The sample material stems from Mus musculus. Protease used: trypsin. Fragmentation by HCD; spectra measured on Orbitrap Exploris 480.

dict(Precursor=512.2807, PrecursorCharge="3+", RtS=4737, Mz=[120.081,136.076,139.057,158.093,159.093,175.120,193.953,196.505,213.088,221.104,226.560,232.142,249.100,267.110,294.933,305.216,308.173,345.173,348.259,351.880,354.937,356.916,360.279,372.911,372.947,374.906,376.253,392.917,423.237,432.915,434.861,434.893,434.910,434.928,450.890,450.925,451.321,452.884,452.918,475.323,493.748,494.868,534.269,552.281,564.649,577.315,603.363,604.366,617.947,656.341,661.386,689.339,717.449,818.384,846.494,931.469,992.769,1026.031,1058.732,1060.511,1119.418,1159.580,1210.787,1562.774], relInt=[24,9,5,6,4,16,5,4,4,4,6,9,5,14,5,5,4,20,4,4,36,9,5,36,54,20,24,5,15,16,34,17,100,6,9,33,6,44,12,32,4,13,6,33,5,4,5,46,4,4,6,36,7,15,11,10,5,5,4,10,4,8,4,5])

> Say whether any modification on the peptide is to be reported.
The answer is yes: a TMTpro tag on the N-terminus.

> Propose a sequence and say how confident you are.
(+304.21)-AVELEHETFR
Certainty: 99%

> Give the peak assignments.
- 120.081: immonium F
- 158.093: y1-NH3
- 175.120: y1
- 305.216: intact tag
- 345.173: y5(2+)
- 348.259: a1
- 376.253: b1
- 423.237: y3
- 475.323: b2
- 534.269: y4-H2O
- 552.281: y4
- 604.366: b3
- 689.339: y5
- 717.449: b4
- 818.384: y6
- 846.494: b5
- 931.469: y7
- 1060.511: y8
- 1159.580: y9

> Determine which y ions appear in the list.
y1, y3, y4, y5, y6, y7, y8 and y9.